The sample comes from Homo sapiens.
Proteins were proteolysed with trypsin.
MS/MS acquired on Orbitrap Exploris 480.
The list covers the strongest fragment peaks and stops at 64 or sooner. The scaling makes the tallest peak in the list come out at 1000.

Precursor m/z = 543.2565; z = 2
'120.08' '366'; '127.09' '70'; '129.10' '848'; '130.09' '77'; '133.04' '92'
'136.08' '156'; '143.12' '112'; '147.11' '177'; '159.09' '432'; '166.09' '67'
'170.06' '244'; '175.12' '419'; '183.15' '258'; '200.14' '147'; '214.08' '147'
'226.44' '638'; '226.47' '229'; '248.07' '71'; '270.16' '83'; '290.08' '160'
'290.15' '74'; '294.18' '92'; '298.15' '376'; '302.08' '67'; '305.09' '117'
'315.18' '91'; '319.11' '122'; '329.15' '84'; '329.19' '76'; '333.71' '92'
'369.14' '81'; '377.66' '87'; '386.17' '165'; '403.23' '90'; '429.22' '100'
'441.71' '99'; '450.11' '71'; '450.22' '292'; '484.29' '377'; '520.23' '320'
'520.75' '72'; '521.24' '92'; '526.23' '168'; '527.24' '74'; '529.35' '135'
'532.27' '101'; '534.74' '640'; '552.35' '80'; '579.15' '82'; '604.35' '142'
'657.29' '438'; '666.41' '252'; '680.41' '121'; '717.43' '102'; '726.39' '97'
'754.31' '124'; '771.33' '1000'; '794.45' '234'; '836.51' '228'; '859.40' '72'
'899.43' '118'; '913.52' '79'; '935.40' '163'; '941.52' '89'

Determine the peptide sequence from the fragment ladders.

Precursor record: m/z 543.2565 | charge 2+ | neutral mass 1084.498 Da.

For the y series, read from the C-terminus and start from water plus a proton (19.018):
y1 175.12: +156.10 = R
y? 520.23: +345.11 = an unassigned stretch
y? 657.29: +137.06 = H
y? 771.33: +114.04 = N
y? 899.43: +128.10 = K
Step from the final y ion to the whole peptide (MH+): 186.08 = W

For the b series, read from the N-terminus and start from a proton (1.007):
b2 315.18: +314.17 = a mass that would fit K + W
b3 429.22: +114.04 = N

Reading, N- to C-terminus: WKNH[345.11 Da]R (unresolved stretches are given as masses).

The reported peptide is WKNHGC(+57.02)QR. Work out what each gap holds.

GC(+57.02)Q accounts for the 345.11 gap (calc. 345.111).
The whole peptide comes to 1084.498 Da, against 1084.498 measured.

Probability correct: 0.98
Fragment matches:
mz,ion
771.33,y6
534.74,p-NH3++
657.29,y5
159.09,imm W
175.12,y1
298.15,b2-NH3
520.23,y4
450.22,y7++
386.17,y6++
754.31,y6-NH3
899.43,y7
429.22,b3
441.71,y7-NH3++
133.04,imm C(cam)
315.18,b2
377.66,y6-NH3++
329.15,y5++